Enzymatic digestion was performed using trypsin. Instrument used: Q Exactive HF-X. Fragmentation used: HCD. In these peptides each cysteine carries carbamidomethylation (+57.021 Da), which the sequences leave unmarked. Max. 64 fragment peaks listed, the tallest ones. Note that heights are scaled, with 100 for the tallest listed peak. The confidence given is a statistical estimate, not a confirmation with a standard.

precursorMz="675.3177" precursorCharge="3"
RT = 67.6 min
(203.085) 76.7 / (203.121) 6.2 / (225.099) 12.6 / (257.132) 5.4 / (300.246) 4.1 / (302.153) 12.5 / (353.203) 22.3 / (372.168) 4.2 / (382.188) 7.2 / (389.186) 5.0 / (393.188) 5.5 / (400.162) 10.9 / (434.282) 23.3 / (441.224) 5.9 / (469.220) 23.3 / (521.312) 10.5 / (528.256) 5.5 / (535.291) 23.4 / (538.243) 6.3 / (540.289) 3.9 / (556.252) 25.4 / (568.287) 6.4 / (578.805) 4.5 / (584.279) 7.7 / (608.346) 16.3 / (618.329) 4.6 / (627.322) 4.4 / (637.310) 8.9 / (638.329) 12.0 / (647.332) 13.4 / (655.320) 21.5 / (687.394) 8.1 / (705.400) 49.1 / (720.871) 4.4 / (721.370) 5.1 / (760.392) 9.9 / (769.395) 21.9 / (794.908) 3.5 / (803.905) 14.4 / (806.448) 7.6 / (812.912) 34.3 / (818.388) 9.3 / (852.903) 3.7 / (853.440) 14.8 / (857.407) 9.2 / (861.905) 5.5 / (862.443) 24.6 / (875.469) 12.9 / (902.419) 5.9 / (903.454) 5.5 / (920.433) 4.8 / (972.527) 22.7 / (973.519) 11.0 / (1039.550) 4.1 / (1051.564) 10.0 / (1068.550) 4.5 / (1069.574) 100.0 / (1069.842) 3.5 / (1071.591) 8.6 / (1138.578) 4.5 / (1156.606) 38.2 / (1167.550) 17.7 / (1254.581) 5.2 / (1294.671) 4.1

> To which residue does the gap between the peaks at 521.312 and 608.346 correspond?
Spacing 87.034 -> serine (S), residue mass 87.032.

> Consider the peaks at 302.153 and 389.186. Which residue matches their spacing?
The spacing comes out at 87.033. That corresponds to serine (S), residue mass 87.032.

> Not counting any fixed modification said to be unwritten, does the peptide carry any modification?
Yes, report phosphorylation on S11 and a heavy SILAC label on R19.

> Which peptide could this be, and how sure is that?
AMVSPFHSPPS[Phospho]TPSSPGVR[Label:13C(6)]
Assignment confidence: high, 90%
Other possibilities: AMVSPFHSPPST[Phospho]PSSPGVR[Label:13C(6)] (very low, 5%)
Too few site-determining ions to place the modification firmly.

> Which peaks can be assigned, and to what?
434.28 y(4), 521.31 y(5), 608.35 y(6), 705.40 y(7), 353.20 y(7)²⁺, 806.45 y(8), 1167.55 y(11), 584.28 y(11)²⁺, 1254.58 y(12), 818.39 y(15)²⁺, 861.91 y(16)²⁺, 203.09 b(2), 302.15 b(3), 389.19 b(4), 857.41 b(8), 687.39 y(7)-H2O, 875.47 y(9)-H3PO4, 972.53 y(10)-H3PO4, 1069.57 y(11)-H3PO4, 535.29 y(11)-H3PO4²⁺, 1156.61 y(12)-H3PO4, 578.81 y(12)-H3PO4²⁺, 647.33 y(13)-H3PO4²⁺, 720.87 y(14)-H3PO4²⁺, 769.40 y(15)-H3PO4²⁺, 812.91 y(16)-H3PO4²⁺, 852.90 y(16)-H2O²⁺, 862.44 y(17)-H3PO4²⁺, 225.10 internal HS, 372.17 internal FHS, 382.19 internal PFH, 469.22 internal SPFH, 721.37 y(14)-H3PO4²⁺ 13C

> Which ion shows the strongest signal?
Assignment for m/z 1069.574: y(11)-H3PO4, i.e. the last 11 residues (PPSTPSSPGVR), charge 1+ after loss of phosphoric acid.

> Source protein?
CapZ-interacting protein (RCSD1, Q6JBY9), residues 113 to 131.

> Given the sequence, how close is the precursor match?
The theoretical m/z is 675.3183, which gives an error of -0.8 ppm.

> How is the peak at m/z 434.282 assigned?
m/z 434.282 is identified as y(4), representing the last 4 residues (PGVR), charge 1+.